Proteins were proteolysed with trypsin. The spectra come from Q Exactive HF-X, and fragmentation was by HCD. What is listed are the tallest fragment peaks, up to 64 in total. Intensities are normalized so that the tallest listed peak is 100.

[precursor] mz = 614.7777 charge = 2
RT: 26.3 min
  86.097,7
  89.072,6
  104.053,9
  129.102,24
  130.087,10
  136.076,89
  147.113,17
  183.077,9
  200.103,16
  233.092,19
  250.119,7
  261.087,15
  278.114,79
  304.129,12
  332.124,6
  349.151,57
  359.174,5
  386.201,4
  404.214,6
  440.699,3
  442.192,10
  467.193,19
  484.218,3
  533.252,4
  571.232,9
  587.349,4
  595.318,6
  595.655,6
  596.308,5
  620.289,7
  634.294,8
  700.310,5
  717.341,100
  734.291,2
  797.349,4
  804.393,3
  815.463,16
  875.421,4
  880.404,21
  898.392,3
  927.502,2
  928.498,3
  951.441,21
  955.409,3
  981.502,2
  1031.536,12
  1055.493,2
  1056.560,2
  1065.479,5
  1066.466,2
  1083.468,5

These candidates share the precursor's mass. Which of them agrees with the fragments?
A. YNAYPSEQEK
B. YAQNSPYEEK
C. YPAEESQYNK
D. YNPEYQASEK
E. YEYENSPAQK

(A)

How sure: high, 99%
Fragment assignments:
| m/z | ion |
|---|---|
| 129.102 | y1-H2O |
| 130.087 | y1-NH3 |
| 136.076 | immonium Y |
| 147.113 | y1 |
| 250.119 | a2 |
| 261.087 | b2-NH3 |
| 278.114 | b2 |
| 332.124 | b3-NH3 |
| 349.151 | b3 |
| 359.174 | y6^2+ |
| 386.201 | y3-H2O |
| 404.214 | y3 |
| 442.192 | PSEQ internal |
| 533.252 | y4 |
| 571.232 | PSEQE internal |
| 620.289 | y5 |
| 700.310 | y6-NH3 |
| 717.341 | y6 |
| 880.404 | y7 |
| 951.441 | y8 |
| 1065.479 | y9 |